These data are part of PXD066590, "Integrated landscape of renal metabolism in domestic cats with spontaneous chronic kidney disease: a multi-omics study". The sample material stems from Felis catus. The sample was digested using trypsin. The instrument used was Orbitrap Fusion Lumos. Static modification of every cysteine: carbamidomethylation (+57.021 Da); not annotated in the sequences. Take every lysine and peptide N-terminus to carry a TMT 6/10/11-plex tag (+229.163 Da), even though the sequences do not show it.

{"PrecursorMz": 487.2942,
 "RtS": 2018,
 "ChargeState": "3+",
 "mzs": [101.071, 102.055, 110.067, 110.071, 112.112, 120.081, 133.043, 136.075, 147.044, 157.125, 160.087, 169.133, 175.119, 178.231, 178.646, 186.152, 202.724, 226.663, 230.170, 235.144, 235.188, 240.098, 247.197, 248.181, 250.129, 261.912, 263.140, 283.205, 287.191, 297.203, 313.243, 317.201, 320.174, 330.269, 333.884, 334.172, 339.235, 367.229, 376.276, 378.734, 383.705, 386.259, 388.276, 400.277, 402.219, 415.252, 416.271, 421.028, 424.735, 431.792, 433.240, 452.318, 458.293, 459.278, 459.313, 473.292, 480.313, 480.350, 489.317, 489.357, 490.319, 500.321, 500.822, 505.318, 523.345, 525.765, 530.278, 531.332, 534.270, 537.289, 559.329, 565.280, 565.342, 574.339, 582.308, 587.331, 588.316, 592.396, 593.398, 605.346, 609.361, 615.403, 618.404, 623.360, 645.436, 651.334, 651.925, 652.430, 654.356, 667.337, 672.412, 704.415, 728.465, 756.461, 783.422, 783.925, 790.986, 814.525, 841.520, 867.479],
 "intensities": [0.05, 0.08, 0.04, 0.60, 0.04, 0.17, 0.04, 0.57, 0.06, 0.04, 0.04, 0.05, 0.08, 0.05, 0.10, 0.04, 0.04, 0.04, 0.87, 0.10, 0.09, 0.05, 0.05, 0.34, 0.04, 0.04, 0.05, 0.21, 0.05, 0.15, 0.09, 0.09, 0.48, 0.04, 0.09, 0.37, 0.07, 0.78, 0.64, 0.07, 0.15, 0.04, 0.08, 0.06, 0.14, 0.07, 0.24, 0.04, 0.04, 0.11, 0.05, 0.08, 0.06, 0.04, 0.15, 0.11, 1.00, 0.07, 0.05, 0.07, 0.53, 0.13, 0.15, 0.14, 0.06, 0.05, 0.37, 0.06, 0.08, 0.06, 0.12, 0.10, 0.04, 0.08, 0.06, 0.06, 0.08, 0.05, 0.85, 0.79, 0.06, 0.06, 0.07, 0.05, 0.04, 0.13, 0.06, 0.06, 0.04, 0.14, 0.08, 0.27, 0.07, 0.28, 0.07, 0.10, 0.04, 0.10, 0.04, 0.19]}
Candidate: HIIYVDNK
Match confidence: firm
Mods: only the fixed ones; Error: +0.5 ppm; Matched intensity: 53%; Bond coverage: 7 of 7; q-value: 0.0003; Protein match: long-chain-fatty-acid--CoA ligase (ACSL4, A0ABI7XE63); Protein positions: 224-231; Species: Felis catus; Measured neutral mass: 1458.861 Da; Order not fixed by the main ion series: none
Interpreted peaks: b2 (480.313) | cleaved tag (230.170) | b3 (593.398) | y3 (605.346) | b1 (367.229) | y1 (376.276) | immonium H (110.071) | immonium Y (136.075) | y2 (490.319) | b4 (756.461) | y4 (704.415) | y5 (867.479) | b3^2 (297.203) | y2-NH3 (473.292) | internal YV-CO (235.144) | y3-NH3 (588.316) | a2 (452.318) | b4^2 (378.734) | a4 (728.465) | a1 (339.235) | y3-H2O (587.331) | internal YV (263.140)